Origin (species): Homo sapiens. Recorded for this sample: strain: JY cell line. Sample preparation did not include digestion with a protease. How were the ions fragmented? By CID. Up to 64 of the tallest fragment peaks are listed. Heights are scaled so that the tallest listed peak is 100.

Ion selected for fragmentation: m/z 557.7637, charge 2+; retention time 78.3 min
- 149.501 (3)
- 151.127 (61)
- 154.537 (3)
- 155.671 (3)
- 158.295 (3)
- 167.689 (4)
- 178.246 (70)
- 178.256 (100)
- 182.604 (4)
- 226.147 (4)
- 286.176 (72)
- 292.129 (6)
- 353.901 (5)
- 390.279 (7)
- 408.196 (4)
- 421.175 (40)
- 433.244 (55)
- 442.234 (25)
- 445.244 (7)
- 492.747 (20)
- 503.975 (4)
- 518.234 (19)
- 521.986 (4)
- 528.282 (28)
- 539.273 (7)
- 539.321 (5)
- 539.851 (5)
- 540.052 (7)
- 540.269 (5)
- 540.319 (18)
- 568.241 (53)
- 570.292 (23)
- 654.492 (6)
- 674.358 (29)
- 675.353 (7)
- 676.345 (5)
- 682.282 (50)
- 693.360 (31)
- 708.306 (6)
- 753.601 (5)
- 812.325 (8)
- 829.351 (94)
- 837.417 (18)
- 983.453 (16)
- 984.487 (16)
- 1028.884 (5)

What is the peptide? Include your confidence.
1. YQFENFPGL - 95%

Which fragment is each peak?
286.18 [y3]; 292.13 [b2]; 433.24 [y4]; 568.24 [b4]; 682.28 [b5]; 812.33 [b6-NH3]; 829.35 [b6]